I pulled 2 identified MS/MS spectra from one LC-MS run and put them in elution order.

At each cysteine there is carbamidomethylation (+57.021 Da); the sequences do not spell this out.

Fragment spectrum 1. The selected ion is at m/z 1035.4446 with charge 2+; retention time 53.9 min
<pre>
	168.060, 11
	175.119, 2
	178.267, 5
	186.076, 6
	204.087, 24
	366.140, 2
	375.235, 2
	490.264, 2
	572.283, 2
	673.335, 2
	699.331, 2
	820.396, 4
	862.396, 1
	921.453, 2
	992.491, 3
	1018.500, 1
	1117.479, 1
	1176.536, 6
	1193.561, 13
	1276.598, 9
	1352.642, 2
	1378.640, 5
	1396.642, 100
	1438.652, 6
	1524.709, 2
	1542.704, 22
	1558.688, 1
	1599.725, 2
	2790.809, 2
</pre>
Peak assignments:
175.12	y1
186.08	oxonium HexNAc-H2O
204.09	oxonium HexNAc
366.14	oxonium HexHexNAc
572.28	y4
673.34	y5
820.40	y6
921.45	y7
992.49	y8
1193.56	Y0
1396.64	Y1
1542.70	Y1+Fuc
1599.73	Y2
Call: SN[Glycan:HexNAc2Hex2Fuc1]ATFTAYYR, 90%

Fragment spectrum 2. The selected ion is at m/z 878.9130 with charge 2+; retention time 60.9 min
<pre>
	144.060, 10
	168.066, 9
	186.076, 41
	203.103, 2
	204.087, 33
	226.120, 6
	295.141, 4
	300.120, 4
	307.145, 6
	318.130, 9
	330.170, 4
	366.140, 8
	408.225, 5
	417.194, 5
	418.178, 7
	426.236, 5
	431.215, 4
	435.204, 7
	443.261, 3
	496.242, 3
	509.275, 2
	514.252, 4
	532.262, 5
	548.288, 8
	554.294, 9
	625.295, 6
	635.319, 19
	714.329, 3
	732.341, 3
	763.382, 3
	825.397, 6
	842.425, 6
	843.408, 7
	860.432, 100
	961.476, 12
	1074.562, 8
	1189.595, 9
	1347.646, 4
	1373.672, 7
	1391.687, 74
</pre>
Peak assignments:
168.07	oxonium HexNAc-2H2O
186.08	oxonium HexNAc-H2O
203.10	b2
204.09	oxonium HexNAc
226.12	int(PQ)
300.12	b3-H2O
307.15	y2
318.13	b3
330.17	int(TDL)
366.14	oxonium HexHexNAc
417.19	y3-H2O
418.18	y3-NH3
426.24	int(PQSL)
431.22	b4
435.20	y3
514.25	b5-H2O
532.26	b5
548.29	y4
554.29	int(PQSLQ)
635.32	y5
714.33	int(PQSLQC)
763.38	y6
842.43	y7-H2O
843.41	y7-NH3
860.43	y7
961.48	y8
1074.56	y9
1189.60	y10
1391.69	Y0
Call: TTDLTPQSLQCK, carrying O-linked sugar of composition HexNAc1Hex1 (+365.132 Da) at an undetermined site, 90%

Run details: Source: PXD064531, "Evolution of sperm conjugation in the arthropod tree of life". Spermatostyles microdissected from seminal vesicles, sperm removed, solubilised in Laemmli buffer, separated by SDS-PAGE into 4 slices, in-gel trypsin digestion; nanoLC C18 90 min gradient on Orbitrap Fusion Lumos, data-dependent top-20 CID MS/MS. Experimental condition: organism: Cuerna striata; material: spermatostyles (pooled from several males); extract: SDS-PAGE gel slice, in-gel tryptic digest; fraction: gel slice 2. Proteins were proteolysed with trypsin. Note that the instrument was Orbitrap Fusion Lumos.